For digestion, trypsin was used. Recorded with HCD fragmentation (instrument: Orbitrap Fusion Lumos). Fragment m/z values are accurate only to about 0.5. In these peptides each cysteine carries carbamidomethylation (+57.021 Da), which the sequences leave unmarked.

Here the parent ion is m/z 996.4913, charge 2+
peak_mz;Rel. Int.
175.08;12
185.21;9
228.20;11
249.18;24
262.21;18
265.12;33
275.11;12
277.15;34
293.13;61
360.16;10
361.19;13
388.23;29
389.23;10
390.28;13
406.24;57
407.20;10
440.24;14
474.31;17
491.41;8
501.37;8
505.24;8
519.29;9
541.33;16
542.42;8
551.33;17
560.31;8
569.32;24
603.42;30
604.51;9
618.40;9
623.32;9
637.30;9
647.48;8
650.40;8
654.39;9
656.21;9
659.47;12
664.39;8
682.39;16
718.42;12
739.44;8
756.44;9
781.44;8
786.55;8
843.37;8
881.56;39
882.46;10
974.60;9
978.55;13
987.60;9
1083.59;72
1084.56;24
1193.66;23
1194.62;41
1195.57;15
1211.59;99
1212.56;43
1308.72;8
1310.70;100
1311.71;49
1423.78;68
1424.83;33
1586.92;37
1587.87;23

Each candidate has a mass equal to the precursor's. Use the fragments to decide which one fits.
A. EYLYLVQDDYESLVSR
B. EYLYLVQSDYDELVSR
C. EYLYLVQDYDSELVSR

The answer is B, EYLYLVQSDYDELVSR.

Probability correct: 0.99
Ion assignments: 175.08 = y1 +R, 262.21 = y2 +S, 361.19 = y3 +V, 474.31 = y4 +L, 603.42 = y5 +E, 718.42 = y6 +D, 881.56 = y7 +Y, 1083.59 = y9 +SD, 1211.59 = y10 +Q, 1310.70 = y11 +V, 1423.78 = y12 +L, 1586.92 = y13 +Y, 293.13 = b2 +EY, 406.24 = b3 +L, 569.32 = b4 +Y, 682.39 = b5 +L, 781.44 = b6 +V, 1193.66 = y10-H2O, 1194.62 = y10-NH3, 275.11 = b2-H2O, 388.23 = b3-H2O, 551.33 = b4-H2O, 664.39 = b5-H2O, 265.12 = a2, 541.33 = a4, 654.39 = a5, 978.55 = b8-H2O or y8-H2O, 987.60 = parent-H2O++, 389.23 = b3-H2O M+1, 407.20 = b3 M+1, 604.51 = y5 M+1, 882.46 = y7 M+1, 1084.56 = y9 M+1, 1195.57 = y10-NH3 M+1, 1212.56 = y10 M+1, 1311.71 = y11 M+1, 1424.83 = y12 M+1, 1587.87 = y13 M+1